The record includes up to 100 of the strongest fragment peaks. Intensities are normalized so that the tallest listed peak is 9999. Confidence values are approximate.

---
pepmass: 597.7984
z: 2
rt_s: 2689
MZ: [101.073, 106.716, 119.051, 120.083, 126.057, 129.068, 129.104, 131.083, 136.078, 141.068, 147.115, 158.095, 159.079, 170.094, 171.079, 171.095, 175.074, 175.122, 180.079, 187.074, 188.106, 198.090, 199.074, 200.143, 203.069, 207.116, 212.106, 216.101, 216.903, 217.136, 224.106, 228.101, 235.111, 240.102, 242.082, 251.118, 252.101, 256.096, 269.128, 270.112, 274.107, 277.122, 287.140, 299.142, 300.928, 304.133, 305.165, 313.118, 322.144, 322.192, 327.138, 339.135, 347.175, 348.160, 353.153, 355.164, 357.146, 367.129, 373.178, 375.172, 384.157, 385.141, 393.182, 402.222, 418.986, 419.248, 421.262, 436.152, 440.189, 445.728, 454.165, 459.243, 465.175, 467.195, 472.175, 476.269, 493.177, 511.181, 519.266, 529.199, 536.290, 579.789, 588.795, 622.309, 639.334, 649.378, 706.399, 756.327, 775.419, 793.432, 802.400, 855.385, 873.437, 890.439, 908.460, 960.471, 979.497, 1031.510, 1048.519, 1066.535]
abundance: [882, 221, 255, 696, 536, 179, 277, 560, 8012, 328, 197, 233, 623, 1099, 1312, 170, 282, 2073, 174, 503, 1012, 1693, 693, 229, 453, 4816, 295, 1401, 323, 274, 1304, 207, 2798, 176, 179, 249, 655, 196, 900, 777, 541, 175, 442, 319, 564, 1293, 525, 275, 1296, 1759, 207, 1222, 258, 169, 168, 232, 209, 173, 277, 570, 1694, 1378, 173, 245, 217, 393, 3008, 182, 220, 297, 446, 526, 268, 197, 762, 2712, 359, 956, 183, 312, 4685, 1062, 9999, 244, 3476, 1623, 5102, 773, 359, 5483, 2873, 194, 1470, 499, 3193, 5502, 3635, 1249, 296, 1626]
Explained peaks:
  175.122 y1
  322.192 y2
  421.262 y3
  536.290 y4
  649.378 y5
  706.399 y6
  793.432 y7
  908.460 y8
  979.497 y9
  1066.535 y10
  216.101 b2
  287.140 b3
  158.095 y1-NH3
  305.165 y2-NH3
  519.266 y4-NH3
  775.419 y7-H2O
  445.728 y8-H2O++
  1048.519 y10-H2O
  198.090 b2-H2O
  199.074 b2-NH3
  269.128 b3-H2O
  270.112 b3-NH3
  384.157 b4-H2O
  385.141 b4-NH3
  472.175 b5-NH3
  529.199 b6-NH3
  756.327 b8-H2O
  101.073 a1
  188.106 a2
  588.795 precursor-H2O++
  131.083 int. SA-CO
  141.068 int. SA-H2O
  159.079 int. SA
  175.074 int. DS-CO
  187.074 int. AD
  203.069 int. DS
  256.096 int. SAD-H2O
  274.107 int. SAD
  373.178 int. DSGI
  120.083 imm. F
Putative IDs:
1) QSADSGIDVFR (0.99)
Molecular formula: C50H79N15O19
Calculated mass: 1193.5677 Da
Explained intensity: 53%
Bonds covered: 10 of 10
Neutral mass: 1193.582 Da
Order not fixed by the main ion series: none

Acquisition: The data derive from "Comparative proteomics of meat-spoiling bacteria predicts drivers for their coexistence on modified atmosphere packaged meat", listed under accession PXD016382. The sample: material: bacterial cells; medium: meat simulation medium; time: exponential growth phase. Digestion of the proteins employed trypsin. Measured on Q Exactive HF-X (HCD).